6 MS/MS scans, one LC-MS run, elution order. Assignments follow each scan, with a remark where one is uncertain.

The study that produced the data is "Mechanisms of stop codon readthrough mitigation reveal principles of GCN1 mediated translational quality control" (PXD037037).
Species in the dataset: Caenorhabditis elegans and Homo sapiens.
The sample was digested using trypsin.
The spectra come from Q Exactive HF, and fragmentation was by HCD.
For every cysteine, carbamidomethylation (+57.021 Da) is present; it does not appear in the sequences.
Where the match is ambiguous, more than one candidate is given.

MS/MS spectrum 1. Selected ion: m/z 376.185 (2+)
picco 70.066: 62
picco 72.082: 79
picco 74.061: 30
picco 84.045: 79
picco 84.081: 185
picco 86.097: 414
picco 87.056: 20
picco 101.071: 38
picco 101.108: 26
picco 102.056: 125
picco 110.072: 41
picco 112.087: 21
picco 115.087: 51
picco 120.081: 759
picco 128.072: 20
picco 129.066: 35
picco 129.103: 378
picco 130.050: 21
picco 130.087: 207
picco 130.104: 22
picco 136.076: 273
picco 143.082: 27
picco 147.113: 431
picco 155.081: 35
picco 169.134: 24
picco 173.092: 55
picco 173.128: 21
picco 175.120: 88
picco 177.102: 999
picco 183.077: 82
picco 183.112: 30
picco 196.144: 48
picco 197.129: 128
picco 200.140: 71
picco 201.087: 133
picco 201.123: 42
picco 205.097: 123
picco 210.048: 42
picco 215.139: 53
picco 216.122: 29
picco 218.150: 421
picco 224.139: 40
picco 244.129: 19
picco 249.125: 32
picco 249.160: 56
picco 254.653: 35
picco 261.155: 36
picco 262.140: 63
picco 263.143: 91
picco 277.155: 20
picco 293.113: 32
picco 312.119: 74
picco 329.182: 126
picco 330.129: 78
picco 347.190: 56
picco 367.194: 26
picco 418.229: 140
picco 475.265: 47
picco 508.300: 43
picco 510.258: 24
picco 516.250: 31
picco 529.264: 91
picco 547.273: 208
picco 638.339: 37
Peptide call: GFEAEAK
Confidence: very likely
Close rivals: none found
Peak annotations: 84.05 is immonium E-H2O, 84.08 is immonium K-NH3, 101.11 is immonium K, 102.06 is immonium E, 120.08 is immonium F, 129.10 is y1-H2O, 130.09 is y1-NH3, 130.10 is y1-H2O iso1, 147.11 is y1, 173.09 is internal-EA-CO, 177.10 is a2, 183.08 is internal-EA-H2O, 200.14 is y2-H2O, 201.09 is internal-EA, 201.12 is y2-NH3, 205.10 is b2, 218.15 is y2, 312.12 is internal-EAE-H2O, 329.18 is y3-H2O, 330.13 is internal-EAE, 347.19 is y3, 418.23 is y4, 529.26 is y5-H2O, 547.27 is y5

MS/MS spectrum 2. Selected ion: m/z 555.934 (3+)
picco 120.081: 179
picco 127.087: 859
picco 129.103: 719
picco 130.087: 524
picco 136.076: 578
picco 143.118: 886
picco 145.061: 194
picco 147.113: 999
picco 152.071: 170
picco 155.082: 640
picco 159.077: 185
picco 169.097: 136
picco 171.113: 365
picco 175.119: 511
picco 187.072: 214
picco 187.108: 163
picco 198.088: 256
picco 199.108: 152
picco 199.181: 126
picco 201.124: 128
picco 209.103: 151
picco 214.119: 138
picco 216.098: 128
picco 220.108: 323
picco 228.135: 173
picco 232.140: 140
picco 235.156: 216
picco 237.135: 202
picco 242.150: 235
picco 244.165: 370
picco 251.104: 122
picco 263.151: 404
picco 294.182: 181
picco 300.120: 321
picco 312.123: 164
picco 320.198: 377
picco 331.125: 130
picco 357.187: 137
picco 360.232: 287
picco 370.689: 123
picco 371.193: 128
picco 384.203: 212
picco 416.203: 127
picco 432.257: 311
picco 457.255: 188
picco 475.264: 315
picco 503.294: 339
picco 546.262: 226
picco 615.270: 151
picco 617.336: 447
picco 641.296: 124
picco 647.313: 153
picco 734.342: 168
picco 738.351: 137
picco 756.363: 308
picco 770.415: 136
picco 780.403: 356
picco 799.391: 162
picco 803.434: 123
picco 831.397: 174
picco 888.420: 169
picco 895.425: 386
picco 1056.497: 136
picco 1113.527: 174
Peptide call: unassigned

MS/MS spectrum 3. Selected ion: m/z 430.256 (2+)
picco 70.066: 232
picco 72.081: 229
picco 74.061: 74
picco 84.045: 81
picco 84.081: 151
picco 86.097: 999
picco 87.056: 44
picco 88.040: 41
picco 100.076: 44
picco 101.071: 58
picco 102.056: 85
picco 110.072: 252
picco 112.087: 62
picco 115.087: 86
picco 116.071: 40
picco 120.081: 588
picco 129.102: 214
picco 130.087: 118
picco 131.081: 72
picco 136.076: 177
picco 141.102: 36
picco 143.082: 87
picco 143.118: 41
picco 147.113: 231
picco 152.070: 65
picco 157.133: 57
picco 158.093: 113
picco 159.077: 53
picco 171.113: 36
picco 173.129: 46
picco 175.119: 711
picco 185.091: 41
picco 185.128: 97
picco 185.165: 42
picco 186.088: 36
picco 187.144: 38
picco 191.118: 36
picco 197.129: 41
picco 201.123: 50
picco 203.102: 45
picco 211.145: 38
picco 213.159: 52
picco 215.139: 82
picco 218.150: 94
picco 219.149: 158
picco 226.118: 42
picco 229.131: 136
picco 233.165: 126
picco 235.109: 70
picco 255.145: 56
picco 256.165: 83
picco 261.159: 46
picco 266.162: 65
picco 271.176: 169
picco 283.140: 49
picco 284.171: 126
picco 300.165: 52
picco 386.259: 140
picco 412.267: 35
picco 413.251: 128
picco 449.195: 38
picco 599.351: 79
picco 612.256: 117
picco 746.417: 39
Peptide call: none found

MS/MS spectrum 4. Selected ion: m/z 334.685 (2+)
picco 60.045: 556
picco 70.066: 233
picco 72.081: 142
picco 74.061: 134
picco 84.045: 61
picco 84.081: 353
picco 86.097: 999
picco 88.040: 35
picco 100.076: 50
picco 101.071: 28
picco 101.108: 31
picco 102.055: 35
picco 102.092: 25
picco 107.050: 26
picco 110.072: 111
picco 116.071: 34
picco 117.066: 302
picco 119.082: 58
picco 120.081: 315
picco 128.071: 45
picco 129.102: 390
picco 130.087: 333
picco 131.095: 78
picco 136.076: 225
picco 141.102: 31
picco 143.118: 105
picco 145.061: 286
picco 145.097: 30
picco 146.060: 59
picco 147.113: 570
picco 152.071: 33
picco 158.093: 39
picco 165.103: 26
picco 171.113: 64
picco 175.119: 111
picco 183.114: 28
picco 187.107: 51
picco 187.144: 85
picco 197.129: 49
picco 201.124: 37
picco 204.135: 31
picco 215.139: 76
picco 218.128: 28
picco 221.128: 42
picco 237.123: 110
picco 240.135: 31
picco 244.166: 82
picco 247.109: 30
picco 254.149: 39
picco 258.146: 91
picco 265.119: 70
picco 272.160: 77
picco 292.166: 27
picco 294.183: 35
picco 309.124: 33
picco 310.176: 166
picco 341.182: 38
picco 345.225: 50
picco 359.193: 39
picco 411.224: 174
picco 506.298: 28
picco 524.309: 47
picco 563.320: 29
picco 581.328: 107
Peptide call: unknown

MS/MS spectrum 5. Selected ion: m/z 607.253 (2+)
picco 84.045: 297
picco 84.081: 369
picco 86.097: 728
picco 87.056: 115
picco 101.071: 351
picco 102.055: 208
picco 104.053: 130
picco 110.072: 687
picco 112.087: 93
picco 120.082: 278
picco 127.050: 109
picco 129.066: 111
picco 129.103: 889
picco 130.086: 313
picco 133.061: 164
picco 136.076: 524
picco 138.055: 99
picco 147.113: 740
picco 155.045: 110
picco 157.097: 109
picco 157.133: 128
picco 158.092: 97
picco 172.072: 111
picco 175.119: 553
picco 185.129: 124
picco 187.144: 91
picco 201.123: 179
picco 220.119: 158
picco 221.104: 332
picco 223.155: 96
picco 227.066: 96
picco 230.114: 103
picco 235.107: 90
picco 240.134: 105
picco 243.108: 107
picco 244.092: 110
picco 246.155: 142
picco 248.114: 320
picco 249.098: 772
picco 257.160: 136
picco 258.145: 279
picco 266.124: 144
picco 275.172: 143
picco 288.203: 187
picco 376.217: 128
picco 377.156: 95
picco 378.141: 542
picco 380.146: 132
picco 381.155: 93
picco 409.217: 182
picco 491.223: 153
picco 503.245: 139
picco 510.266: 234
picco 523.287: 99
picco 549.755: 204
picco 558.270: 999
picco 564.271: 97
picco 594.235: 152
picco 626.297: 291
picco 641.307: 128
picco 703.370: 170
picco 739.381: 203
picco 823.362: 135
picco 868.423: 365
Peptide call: none found

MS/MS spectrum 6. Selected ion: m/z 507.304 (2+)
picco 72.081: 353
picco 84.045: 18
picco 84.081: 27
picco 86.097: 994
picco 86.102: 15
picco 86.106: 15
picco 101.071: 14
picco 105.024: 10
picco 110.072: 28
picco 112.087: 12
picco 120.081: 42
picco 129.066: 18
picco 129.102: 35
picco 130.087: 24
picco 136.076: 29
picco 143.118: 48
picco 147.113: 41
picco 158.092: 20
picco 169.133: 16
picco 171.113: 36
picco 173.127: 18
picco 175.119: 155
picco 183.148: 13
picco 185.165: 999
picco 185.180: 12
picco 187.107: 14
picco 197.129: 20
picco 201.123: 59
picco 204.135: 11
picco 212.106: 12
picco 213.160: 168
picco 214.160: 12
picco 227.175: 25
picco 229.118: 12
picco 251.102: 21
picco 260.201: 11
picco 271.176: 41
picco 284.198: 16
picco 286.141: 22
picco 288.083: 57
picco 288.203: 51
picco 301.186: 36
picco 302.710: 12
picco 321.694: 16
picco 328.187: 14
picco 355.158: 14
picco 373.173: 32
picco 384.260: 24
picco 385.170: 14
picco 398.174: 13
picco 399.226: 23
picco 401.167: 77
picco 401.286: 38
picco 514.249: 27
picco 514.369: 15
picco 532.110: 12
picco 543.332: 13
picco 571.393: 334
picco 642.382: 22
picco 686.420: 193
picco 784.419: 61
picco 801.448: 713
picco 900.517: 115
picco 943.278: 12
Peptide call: no confident match